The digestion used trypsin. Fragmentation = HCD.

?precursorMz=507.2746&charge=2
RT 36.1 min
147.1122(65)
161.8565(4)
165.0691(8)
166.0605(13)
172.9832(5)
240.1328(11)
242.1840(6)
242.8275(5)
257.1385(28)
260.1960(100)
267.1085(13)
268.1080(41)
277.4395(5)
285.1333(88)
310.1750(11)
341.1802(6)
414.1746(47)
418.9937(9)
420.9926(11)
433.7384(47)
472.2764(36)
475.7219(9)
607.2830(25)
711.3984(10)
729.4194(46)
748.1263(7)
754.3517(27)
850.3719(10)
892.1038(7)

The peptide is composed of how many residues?
8 amino acid residues.

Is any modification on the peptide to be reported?
No, nothing to report.

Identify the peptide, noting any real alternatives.
FHEKPDLK, probability 99%

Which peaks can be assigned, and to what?
147.1122 [y1], 242.1840 [y2-H2O], 257.1385 [a2], 260.1960 [y2], 267.1085 [int. HE], 285.1333 [b2], 341.1802 [int. KPD], 414.1746 [b3], 433.7384 [y7++], 472.2764 [y4], 711.3984 [y6-H2O], 729.4194 [y6], 754.3517 [b6]

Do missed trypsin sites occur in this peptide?
No site was missed.

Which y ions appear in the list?
y1, y2, y4, y6 and y7.

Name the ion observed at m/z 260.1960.
mz=260.1960; ion=y2; description=the last 2 residues (LK), charge 1+